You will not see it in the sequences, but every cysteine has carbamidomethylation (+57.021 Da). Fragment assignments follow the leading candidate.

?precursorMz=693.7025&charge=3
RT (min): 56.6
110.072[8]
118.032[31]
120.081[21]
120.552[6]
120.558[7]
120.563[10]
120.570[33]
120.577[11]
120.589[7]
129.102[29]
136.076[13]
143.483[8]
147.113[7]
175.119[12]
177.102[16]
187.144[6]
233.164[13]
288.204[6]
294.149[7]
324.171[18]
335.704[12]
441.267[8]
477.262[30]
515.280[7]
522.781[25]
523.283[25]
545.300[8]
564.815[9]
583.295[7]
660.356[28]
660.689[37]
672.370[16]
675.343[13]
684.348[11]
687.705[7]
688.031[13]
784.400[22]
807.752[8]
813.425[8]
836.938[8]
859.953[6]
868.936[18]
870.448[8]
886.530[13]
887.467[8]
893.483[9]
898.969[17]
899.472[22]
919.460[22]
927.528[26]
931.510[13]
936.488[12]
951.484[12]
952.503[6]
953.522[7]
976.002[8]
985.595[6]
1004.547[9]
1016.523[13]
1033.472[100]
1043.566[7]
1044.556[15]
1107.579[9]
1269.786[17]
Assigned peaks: 147.113 y1, 294.149 y2, 951.484 y8, 1107.579 y10, 868.936 y15^2, 919.460 y16^2, 976.002 y17^2, 515.280 b9^2, 564.815 b10^2, 893.483 b16^2, 129.102 y1-H2O, 836.938 y15-CH4SO^2, 887.467 y16-CH4SO^2, 335.704 b6-H2O^2, 672.370 parent-CH4SO^3, 687.705 parent-H2O^3, 688.031 parent-NH3^3, 110.072 imm. H, 120.081 imm. F
Ranked matches: {"KITPFTFHGVISNITEM[+15.9949]K": "good"}
PTMs: oxidation on M17
Elemental formula: C95H151N23O27S
Calculated monoisotopic mass: 2078.0870 Da
Precursor error: -0.7 ppm
Share of listed intensity explained: 24%
Bonds covered: 8 of 17
Order not shown by the fragments: P4-H8, I11-E16

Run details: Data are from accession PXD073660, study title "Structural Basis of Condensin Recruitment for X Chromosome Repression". This sample is of Caenorhabditis elegans origin. Experimental condition: treatment: BS3 cross-linking; dose: 0.5 mM BS3; extract: in-gel trypsin digest of cross-linked bands. Digestion enzyme: trypsin. The spectra were recorded on Orbitrap Ascend.